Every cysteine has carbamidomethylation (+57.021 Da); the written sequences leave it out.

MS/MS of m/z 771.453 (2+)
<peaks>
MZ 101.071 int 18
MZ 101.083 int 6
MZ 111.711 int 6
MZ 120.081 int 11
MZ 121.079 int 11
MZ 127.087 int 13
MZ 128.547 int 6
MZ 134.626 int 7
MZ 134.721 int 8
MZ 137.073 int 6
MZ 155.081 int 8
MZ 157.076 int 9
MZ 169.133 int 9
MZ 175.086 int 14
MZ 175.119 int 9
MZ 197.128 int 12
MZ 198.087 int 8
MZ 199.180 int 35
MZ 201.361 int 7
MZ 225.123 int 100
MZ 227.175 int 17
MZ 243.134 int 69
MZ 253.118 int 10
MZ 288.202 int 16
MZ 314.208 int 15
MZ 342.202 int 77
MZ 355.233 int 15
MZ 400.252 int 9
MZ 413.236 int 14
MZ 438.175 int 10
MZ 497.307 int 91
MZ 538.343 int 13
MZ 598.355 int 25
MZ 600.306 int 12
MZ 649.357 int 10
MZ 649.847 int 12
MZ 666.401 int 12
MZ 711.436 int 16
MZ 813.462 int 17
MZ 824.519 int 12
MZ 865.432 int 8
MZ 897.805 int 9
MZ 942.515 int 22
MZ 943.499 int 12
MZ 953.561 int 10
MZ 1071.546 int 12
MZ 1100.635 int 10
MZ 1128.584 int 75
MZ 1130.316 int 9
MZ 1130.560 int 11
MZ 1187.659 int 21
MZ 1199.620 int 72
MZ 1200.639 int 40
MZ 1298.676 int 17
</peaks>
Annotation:
400.252: y4
497.307: y5 +P
598.355: y6 +T
711.436: y7 +L
824.519: y8 +L
953.561: y9 +E
1100.635: y10 +F
1187.659: y11 +S
227.175: b2 +LI
355.233: b3 +Q
1298.676: y12-17
649.357: y12-18^2+
649.847: y12-17^2+
199.180: a2
101.071: Q immonium
120.081: F immonium
Peptide candidates:
* LIQSFELLTPPGVK - confident, 99%
Intensity explained: 30%
Stretches of unproven order: P11-K14

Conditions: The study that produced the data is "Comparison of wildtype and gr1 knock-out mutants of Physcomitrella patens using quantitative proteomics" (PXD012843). The biological material was derived from Physcomitrium patens. The sample was digested using trypsin. MS/MS on Q Exactive, fragmentation by HCD.